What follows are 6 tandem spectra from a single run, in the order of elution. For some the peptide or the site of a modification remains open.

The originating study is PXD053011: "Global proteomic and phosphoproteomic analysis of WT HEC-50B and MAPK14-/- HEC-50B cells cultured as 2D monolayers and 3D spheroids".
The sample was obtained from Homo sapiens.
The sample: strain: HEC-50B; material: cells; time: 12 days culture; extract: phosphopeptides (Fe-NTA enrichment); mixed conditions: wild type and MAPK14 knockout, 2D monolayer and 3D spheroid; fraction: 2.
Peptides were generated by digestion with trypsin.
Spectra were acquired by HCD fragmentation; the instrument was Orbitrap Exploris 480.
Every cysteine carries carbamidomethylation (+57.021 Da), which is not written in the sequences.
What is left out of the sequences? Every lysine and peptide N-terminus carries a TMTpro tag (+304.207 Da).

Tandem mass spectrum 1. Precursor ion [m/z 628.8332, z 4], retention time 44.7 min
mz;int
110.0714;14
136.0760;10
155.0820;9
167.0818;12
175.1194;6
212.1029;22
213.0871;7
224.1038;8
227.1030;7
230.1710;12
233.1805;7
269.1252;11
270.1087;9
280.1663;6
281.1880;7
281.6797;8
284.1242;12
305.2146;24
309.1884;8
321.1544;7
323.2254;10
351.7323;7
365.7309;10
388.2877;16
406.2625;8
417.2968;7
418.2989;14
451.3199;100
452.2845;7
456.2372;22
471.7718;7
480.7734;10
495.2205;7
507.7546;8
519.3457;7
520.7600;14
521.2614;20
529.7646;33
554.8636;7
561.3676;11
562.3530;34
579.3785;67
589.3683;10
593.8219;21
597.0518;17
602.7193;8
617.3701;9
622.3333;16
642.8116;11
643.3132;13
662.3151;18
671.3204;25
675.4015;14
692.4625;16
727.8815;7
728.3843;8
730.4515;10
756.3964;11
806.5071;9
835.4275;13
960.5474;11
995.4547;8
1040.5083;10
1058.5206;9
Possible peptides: {"RSS(+79.97)ITEPEGPNGPNIQK": "low, 55%", "RS(+79.97)SITEPEGPNGPNIQK": "low, 40%"}
Precursor neutral mass: 2511.304 Da
Matched peaks for the leading candidate: 451.3199 y1 | 579.3785 y2 | 692.4625 y3 | 806.5071 y4 | 452.2845 y5++ | 1058.5206 b6 | 529.7646 b6++ | 642.8116 b8++ | 671.3204 b9++ | 561.3676 y2-H2O | 562.3530 y2-NH3 | 281.6797 y2-NH3++ | 617.3701 b3-H3PO4 | 309.1884 b3-H3PO4++ | 730.4515 b4-H3PO4 | 365.7309 b4-H3PO4++ | 456.2372 b5-H2O++ | 960.5474 b6-H3PO4 | 1040.5083 b6-H2O | 480.7734 b6-H3PO4++ | 520.7600 b6-H2O++ | 593.8219 b8-H3PO4++ | 622.3333 b9-H3PO4++ | 662.3151 b9-H2O++ | 727.8815 b11-H3PO4++ | 756.3964 b12-H3PO4++ | 155.0820 int GP | 212.1029 int PN | 227.1030 int EP | 269.1252 int GPN | 284.1242 int PEG | 495.2205 int PEGPN | 305.2146 whole tag | 643.3132 b8++ isotope | 728.3843 b11-H3PO4++ isotope

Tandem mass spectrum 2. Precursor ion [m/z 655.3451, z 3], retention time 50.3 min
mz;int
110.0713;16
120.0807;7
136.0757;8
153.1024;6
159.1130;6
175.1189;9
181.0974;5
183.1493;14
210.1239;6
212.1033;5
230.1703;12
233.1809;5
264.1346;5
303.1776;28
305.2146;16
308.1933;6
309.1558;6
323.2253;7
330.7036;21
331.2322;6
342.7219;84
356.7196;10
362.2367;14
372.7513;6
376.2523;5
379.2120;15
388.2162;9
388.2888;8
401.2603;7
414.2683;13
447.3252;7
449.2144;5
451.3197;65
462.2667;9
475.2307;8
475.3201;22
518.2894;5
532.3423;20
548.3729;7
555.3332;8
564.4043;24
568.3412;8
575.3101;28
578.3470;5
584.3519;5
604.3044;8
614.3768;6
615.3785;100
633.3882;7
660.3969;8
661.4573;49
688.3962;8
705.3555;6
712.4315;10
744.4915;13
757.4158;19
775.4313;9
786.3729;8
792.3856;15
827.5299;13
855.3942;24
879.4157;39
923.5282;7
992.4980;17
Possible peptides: {"GIGT(+79.97)PPNTT(+79.97)PIK": "very high, 98%"}
Molecular formula: C69[13C]14H142N16[15N]4O29P2
Monoisotopic mass: 1963.0078 Da
Backbone bonds with an ion: 6 of 11
Precursor neutral mass: 1963.013 Da
Matched peaks: 451.3197 y1 | 564.4043 y2 | 661.4573 y3 | 331.2322 y3++ | 362.2367 b1 | 475.3201 b2 | 532.3423 b3 | 744.4915 y4-H3PO4 | 372.7513 y4-H3PO4++ | 615.3785 b4-H3PO4 | 712.4315 b5-H3PO4 | 923.5282 b7-H3PO4 | 447.3252 a2 | 309.1558 int PPN | 305.2146 whole tag

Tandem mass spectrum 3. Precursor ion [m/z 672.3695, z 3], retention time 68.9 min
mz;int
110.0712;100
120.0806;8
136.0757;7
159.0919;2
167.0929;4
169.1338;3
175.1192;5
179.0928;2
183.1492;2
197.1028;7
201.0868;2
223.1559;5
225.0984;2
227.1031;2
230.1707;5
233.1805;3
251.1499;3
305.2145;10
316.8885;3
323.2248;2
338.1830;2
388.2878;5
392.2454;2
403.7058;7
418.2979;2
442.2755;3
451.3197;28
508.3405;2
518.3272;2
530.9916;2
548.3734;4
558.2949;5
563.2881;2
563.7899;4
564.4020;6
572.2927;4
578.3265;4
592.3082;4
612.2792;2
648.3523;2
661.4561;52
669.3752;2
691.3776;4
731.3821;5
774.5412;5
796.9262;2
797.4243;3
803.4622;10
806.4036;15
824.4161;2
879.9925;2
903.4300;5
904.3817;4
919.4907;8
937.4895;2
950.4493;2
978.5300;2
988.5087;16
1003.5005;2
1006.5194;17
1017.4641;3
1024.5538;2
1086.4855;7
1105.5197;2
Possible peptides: {"SMS(+79.97)VDLSHIPLK": "high, 90%", "S(+79.97)MSVDLSHIPLK": "very low, 5%"}
Molecular formula: C74[13C]14H150N17[15N]4O27PS
Monoisotopic mass: 2014.0819 Da
Backbone bonds with an ion: 7 of 11
Precursor neutral mass: 2014.087 Da
Matched peaks for the leading candidate: 451.3197 y1 | 564.4020 y2 | 661.4561 y3 | 774.5412 y4 | 392.2454 b1 | 904.3817 b5 | 1017.4641 b6 | 592.3082 b3-H3PO4 | 691.3776 b4-H3PO4 | 806.4036 b5-H3PO4 | 919.4907 b6-H3PO4 | 1006.5194 b7-H3PO4 | 1086.4855 b7-H2O | 572.2927 b8-H3PO4++ | 612.2792 b8-H2O++ | 197.1028 int SH-CO | 223.1559 int HI-CO | 225.0984 int SH | 251.1499 int HI | 338.1830 int LSH | 110.0712 immonium H | 305.2145 whole tag

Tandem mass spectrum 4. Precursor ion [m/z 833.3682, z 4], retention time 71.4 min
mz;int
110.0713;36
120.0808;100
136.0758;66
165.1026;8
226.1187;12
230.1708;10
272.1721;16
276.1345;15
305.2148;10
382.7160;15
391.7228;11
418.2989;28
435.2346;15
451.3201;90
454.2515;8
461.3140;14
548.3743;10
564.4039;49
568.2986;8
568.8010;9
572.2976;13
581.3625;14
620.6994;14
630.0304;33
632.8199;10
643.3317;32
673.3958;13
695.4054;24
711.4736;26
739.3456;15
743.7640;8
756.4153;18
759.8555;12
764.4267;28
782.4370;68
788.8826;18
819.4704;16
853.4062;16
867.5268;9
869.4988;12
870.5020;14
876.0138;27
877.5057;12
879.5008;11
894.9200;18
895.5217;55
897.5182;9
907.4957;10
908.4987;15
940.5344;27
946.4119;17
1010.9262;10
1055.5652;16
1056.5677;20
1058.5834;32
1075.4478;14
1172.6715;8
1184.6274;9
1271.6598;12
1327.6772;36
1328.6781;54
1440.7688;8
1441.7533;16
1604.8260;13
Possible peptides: {"RPDYAPMES(+79.97)S(+79.97)DEEDEEFQFIK": "high, 90%"}
Molecular formula: C127[13C]14H212N28[15N]4O54P2S
Monoisotopic mass: 3329.4374 Da
Backbone bonds with an ion: 8 of 20
Precursor neutral mass: 3329.444 Da
Matched peaks: 451.3201 y1 | 564.4039 y2 | 711.4736 y3 | 461.3140 b1 | 673.3958 b3 | 907.4957 b5 | 454.2515 b5++ | 568.2986 b7++ | 632.8199 b8++ | 879.5008 a5 | 120.0808 immonium F | 136.0758 immonium Y | 305.2148 whole tag | 568.8010 b7++ isotope

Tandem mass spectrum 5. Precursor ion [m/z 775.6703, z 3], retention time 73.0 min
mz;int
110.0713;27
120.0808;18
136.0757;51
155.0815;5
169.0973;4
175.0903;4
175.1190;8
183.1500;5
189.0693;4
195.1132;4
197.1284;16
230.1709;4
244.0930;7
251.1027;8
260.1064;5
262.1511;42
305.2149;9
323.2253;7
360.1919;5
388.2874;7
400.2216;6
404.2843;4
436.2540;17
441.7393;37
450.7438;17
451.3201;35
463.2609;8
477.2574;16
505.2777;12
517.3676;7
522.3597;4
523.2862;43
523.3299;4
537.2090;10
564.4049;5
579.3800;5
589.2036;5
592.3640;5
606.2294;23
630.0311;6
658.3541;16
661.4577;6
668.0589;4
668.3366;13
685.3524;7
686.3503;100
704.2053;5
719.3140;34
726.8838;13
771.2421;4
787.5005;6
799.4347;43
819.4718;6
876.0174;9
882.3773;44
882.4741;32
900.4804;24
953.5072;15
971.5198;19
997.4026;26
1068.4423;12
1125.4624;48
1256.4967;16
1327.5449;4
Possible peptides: {"MSYLTAMGADYLS(+79.97)CDSR": "very high, 99%"}
Molecular formula: C88[13C]7H151N22[15N]2O35PS3
Monoisotopic mass: 2323.9849 Da
Backbone bonds with an ion: 10 of 16
Precursor neutral mass: 2323.989 Da
Matched peaks: 175.1190 y1 | 262.1511 y2 | 537.2090 y4 | 704.2053 y5 | 436.2540 b1 | 523.2862 b2 | 686.3503 b3 | 799.4347 b4 | 900.4804 b5 | 971.5198 b6 | 606.2294 y5-H3PO4 | 719.3140 y6-H3PO4 | 882.3773 y7-H3PO4 | 997.4026 y8-H3PO4 | 1068.4423 y9-H3PO4 | 1125.4624 y10-H3PO4 | 1256.4967 y11-H3PO4 | 1327.5449 y12-H3PO4 | 505.2777 b2-H2O | 668.3366 b3-H2O | 882.4741 b5-H2O | 953.5072 b6-H2O | 658.3541 a3 | 189.0693 int MG | 244.0930 int GAD | 251.1027 int SY | 260.1064 int AMG | 136.0757 immonium Y | 305.2149 whole tag

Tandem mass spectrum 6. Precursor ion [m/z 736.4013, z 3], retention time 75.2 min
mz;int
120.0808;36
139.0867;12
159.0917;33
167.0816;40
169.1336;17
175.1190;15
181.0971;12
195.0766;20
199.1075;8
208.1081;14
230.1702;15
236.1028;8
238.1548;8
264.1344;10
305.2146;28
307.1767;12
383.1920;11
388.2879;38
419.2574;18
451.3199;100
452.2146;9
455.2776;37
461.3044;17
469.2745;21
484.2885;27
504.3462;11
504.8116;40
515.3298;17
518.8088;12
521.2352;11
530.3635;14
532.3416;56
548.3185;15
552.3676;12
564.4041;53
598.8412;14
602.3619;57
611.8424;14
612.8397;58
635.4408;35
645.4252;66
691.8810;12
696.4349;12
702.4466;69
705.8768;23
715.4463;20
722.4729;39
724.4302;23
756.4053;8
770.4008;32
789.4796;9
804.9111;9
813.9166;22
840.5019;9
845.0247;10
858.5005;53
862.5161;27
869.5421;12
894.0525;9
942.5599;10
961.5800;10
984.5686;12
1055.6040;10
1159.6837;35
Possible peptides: {"NIIGSS(+79.97)PVADFSAIK": "high, 95%"}
Molecular formula: C84[13C]14H162N19[15N]4O31P
Monoisotopic mass: 2206.1896 Da
Backbone bonds with an ion: 12 of 14
Precursor neutral mass: 2206.182 Da
Matched peaks: 451.3199 y1 | 564.4041 y2 | 635.4408 y3 | 722.4729 y4 | 869.5421 y5 | 984.5686 y6 | 1055.6040 y7 | 419.2574 b1 | 532.3416 b2 | 645.4252 b3 | 702.4466 b4 | 789.4796 b5 | 858.5005 b6-H3PO4 | 504.3462 a2 | 383.1920 int PVAD | 120.0808 immonium F | 305.2146 whole tag